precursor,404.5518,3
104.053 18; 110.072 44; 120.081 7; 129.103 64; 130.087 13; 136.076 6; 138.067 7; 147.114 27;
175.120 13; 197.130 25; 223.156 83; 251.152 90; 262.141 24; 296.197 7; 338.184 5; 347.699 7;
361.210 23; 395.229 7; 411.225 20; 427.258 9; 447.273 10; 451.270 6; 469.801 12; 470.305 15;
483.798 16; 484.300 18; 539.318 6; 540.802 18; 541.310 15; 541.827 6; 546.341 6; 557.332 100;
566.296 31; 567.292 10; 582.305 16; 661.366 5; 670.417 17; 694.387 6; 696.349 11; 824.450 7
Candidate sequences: {"MGAKKNPFYR": "fairly confident"}
Mods: none | Elemental formula: C55H86N16O13S | Mass error: +4.5 ppm | Bonds covered: 6 of 9 | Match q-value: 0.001 | Protein: Small ribosomal subunit protein bS16 (rpsP, A0A1M6KU97) | Location: 10-19 | Measured neutral mass: 1210.634 Da
Interpreted peaks: {"540.802": "y9++", "104.053": "imm M", "582.305": "y4", "175.120": "y1", "696.349": "y5", "120.081": "imm F", "824.450": "y6", "136.076": "imm Y", "338.184": "y2"}
Probable second peptide in the scan: HLPVVDK (2+, m/z 404.24): y1 147.114, b2 251.152, y2 262.141, y3 361.210, b4 447.273, b5 546.341, y5 557.332, b6 661.366, y6 670.417

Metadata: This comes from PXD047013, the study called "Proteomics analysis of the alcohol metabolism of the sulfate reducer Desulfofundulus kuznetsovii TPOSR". Derived from Desulfofundulus sp. TPOSR. The sample: strain: TPOSR (DSM 110707); genome: GCF_011393055.1; material: cells; treatment: methanol (20 mM) as electron donor; time: mid-exponential phase. Protease: trypsin. Measured on Orbitrap Exploris 480 (HCD).